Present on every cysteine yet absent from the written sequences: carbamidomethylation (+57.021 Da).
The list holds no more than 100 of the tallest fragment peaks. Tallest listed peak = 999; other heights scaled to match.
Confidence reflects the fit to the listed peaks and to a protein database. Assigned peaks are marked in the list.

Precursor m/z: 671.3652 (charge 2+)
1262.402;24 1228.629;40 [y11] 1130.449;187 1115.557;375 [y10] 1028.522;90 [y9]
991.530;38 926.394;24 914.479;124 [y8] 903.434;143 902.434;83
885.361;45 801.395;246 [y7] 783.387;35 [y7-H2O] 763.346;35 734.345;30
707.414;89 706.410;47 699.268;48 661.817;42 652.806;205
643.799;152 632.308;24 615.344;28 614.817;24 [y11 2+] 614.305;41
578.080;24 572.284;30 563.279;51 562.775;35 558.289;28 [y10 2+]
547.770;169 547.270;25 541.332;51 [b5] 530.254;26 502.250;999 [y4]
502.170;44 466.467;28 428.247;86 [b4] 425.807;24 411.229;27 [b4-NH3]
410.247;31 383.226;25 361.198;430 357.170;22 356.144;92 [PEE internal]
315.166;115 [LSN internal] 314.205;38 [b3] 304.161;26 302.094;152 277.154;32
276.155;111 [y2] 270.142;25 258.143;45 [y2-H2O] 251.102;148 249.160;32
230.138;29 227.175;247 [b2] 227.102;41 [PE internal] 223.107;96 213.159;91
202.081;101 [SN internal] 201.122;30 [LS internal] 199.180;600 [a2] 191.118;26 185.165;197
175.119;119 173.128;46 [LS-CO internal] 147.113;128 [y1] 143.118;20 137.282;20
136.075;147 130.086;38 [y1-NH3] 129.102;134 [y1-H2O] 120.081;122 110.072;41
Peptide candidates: {"LLSNLEGIPEEK": "confident"}
Modified residues: none | Molecular formula: C59H100N14O21 | Precursor mass error: -2.2 ppm | Bonds covered: 8 of 11 | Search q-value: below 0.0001 | Protein: dITP/XTP pyrophosphatase (BSQ49_03790, A0A3Q8C960) | Residues: 102-113 | Protein's organism: Liquorilactobacillus hordei | Residues whose order the peaks leave open: E6-I8, P9-E10

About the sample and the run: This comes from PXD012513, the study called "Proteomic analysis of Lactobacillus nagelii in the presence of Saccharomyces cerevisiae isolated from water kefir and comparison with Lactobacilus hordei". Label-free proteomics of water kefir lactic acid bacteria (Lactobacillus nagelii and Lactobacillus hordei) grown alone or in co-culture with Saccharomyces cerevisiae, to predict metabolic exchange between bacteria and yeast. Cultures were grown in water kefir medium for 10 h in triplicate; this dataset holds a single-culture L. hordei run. enzyme=trypsin. Spectra were acquired by HCD fragmentation; the instrument was Q Exactive HF.